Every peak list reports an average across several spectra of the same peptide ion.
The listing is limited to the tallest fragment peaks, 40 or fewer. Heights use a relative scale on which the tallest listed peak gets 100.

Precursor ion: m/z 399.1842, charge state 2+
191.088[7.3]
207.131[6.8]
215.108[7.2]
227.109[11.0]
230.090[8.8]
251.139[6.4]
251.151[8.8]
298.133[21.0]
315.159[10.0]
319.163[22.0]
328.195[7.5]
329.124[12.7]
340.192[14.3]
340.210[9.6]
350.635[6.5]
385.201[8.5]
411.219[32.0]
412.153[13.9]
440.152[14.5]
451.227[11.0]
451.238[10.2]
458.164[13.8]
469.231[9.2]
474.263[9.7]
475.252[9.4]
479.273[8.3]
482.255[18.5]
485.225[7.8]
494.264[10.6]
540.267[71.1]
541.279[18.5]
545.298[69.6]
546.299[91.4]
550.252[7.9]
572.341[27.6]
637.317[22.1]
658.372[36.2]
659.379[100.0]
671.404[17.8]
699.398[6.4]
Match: C[+57.0215]PAELAH, probability 99%
Modifications: carbamidomethylation on C1
Molecular formula: C33H52N10O11S
Calculated mass: 796.3538 Da
Bonds covered: 5 of 6
Ion assignments: y2 = 227.109, a2 = 230.090, PAE internal = 298.133, y6(2+) = 319.163, b3 = 329.124, y3 = 340.192, AELA internal = 385.201, PAEL internal = 411.219, b4-H2O = 440.152, y4-H2O = 451.227, b4 = 458.164, y4 = 469.231, PAELA internal = 482.255, y5 = 540.267, y5 iso1 = 541.279, y6 = 637.317

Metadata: This one is from Zea mays. For these spectra the fragmentation method was CID.